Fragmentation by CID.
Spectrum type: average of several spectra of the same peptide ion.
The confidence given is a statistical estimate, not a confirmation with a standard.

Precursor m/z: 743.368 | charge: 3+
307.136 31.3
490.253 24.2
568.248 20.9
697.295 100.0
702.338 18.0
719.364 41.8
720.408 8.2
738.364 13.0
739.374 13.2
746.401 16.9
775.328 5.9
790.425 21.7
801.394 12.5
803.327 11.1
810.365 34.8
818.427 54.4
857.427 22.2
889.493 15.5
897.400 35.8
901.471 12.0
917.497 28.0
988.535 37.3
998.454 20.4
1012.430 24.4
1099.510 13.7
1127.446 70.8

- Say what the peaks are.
  307.136 = y2, 490.253 = internal-NYLV, 568.248 = y4, 697.295 = y5, 702.338 = b7-NH3, 719.364 = b7, 790.425 = a8, 801.394 = b8-NH3, 810.365 = y6, 818.427 = b8, 889.493 = a9, 897.400 = y7, 917.497 = b9, 988.535 = b10, 1012.430 = y8, 1127.446 = y9

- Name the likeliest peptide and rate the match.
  {"AGISNYLVVALDDSIENFC(+57.02)K": 0.99}